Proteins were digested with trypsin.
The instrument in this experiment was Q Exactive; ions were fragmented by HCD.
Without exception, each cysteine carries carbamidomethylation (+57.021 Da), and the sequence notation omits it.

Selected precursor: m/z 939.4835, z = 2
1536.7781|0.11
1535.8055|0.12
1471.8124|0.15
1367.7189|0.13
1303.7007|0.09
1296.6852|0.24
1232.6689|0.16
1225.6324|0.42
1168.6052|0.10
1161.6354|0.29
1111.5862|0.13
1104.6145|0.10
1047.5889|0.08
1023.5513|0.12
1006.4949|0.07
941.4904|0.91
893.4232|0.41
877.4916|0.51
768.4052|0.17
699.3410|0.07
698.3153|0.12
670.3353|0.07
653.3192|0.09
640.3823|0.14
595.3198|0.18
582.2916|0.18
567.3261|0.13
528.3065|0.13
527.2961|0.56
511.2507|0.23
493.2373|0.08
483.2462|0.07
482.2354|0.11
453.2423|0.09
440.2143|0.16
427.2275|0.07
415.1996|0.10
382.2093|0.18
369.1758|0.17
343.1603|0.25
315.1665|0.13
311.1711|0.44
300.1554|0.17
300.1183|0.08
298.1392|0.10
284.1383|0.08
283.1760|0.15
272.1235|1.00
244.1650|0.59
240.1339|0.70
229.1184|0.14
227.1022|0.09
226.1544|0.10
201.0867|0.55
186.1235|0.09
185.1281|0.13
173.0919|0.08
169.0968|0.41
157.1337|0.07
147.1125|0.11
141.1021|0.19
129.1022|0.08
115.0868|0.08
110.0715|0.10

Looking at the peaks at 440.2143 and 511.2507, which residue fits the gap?
It works out to 71.0364, which fits alanine (A) (residue mass 71.0371).

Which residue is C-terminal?
K, that is, lysine.

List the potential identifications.
AEAAPAAAGGGLPGM(ox)LPWPK 0.99

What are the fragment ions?
129.1022 is y1-H2O, 141.1021 is internal AP-CO, 147.1125 is y1, 169.0968 is internal AP, 173.0919 is a2, 201.0867 is b2, 226.1544 is y2-H2O, 240.1339 is internal AAP, 244.1650 is y2, 272.1235 is b3, 284.1383 is internal PW, 311.1711 is internal AAPA, 315.1665 is a4, 343.1603 is b4, 369.1758 is internal EAAP, 415.1996 is internal LPGM(ox), 440.2143 is b5, 493.2373 is b6-H2O, 511.2507 is b6, 527.2961 is y4, 582.2916 is b7, 640.3823 is y5, 653.3192 is b8, 768.4052 is y16 2+, 877.4916 is y8-CH4SO, 941.4904 is y8, 1104.6145 is y11-CH4SO, 1111.5862 is y10, 1161.6354 is y12-CH4SO, 1168.6052 is y11, 1225.6324 is y12, 1232.6689 is y13-CH4SO, 1296.6852 is y13, 1367.7189 is y14, 1471.8124 is y16-CH4SO, 1535.8055 is y16

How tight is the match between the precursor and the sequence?
Using the theoretical m/z of 939.4826, one obtains an error of +1.0 ppm.

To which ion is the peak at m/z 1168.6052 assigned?
The ion at m/z 1168.6052 is y11, corresponding to the last 11 residues (GGLPGMLPWPK), charge 1+.

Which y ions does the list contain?
y1, y2, y4, y5, y8, y10, y11, y12, y13, y14 and y16.

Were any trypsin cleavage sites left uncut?
None.